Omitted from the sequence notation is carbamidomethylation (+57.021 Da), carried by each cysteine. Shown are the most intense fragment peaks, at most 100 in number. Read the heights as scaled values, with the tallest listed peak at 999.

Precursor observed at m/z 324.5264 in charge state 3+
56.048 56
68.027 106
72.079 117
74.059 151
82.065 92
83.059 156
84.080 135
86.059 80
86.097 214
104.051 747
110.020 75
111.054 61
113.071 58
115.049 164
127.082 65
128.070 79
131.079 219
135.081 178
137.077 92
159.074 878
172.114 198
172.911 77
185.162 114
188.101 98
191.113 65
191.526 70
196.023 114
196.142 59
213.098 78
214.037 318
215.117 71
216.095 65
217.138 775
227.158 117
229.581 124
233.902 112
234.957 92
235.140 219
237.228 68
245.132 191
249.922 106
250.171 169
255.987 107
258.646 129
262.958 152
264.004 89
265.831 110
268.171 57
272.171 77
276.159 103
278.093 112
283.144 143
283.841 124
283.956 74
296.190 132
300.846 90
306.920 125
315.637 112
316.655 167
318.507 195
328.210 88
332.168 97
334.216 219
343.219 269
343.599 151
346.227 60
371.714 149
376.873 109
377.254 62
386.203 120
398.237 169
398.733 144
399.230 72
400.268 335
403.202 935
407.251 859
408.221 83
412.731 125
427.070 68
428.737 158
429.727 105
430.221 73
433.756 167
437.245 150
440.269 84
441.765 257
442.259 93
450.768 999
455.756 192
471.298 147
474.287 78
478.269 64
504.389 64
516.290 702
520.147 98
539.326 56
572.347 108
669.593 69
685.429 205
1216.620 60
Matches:
1. ASQITAKPR [75%]
2. ASQLTAKPR [25%]
Observed mass: 970.557 Da
Fragment ions, assuming the first: 272.17 y2; 400.27 y3; 471.30 y4; 572.35 y5; 685.43 y6; 343.22 y6²⁺; 407.25 y7²⁺; 450.77 y8²⁺; 300.85 y8³⁺; 159.07 b2; 399.23 b8²⁺; 334.22 y6-H2O²⁺; 398.73 y7-NH3²⁺; 441.77 y8-H2O²⁺; 442.26 y8-NH3²⁺; 131.08 a2; 398.24 internal TAKP; 74.06 immonium T; 84.08 immonium K-NH3; 86.10 immonium L/I

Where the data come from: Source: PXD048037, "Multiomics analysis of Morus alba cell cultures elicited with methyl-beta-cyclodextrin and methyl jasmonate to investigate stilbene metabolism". The analysed material came from Morus alba. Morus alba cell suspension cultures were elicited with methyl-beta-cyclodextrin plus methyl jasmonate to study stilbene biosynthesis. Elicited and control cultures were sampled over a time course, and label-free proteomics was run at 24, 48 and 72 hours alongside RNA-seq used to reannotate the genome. Sample conditions: material: suspension culture cells; extract: total protein, phenol extraction, tryptic digest. For digestion, trypsin was used. Spectra from 6550 iFunnel Q-TOF LC/MS, fragmentation method CID.